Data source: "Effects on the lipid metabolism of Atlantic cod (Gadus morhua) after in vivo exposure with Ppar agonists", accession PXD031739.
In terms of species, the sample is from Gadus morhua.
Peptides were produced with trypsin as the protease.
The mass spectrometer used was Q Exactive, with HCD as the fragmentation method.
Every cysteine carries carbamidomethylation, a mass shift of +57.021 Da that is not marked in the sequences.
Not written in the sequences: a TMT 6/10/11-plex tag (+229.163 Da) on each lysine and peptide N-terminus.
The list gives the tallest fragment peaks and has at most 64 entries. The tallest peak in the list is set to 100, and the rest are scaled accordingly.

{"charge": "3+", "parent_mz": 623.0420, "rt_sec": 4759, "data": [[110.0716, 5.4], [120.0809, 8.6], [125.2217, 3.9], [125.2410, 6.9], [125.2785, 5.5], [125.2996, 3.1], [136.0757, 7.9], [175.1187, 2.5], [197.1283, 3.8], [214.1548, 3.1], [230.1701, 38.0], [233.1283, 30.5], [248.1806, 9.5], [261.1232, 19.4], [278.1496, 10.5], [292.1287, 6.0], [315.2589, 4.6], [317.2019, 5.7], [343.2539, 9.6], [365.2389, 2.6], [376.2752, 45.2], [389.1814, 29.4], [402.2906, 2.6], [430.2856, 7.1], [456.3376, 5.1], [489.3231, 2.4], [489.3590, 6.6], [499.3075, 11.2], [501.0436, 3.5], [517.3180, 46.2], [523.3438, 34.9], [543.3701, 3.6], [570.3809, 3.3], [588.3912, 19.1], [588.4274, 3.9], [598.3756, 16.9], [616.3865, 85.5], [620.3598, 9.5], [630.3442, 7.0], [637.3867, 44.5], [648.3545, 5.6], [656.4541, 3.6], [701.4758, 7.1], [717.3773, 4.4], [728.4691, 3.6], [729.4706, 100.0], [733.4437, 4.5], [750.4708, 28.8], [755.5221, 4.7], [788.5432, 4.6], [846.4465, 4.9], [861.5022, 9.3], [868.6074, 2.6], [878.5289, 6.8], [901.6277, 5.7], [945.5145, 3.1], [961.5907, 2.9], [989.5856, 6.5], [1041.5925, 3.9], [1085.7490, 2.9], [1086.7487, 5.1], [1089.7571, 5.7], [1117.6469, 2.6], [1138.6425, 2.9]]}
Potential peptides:
* SLSVLPYQLNFK, probability 0.99
Calculated mass: 1866.1021 Da
Explained intensity: 80%
Order not fixed by the main ion series: none
Peak assignments: F immonium at 120.0809, Y immonium at 136.0757, whole tag at 230.1701, internal PY-CO at 233.1283, internal PY at 261.1232, internal YQ at 292.1287, b1 at 317.2019, y1 at 376.2752, internal PYQ at 389.1814, a2 at 402.2906, b2 at 430.2856, a3 at 489.3231, b3-H2O at 499.3075, b3 at 517.3180, y2 at 523.3438, a4 at 588.3912, b4-H2O at 598.3756, b4 at 616.3865, y3-NH3 at 620.3598, y3 at 637.3867, a5 at 701.4758, b5 at 729.4706, y4-NH3 at 733.4437, y4 at 750.4708, y5-NH3 at 861.5022, y5 at 878.5289, a7 at 961.5907, b7 at 989.5856, y6 at 1041.5925, b8 at 1117.6469, y7 at 1138.6425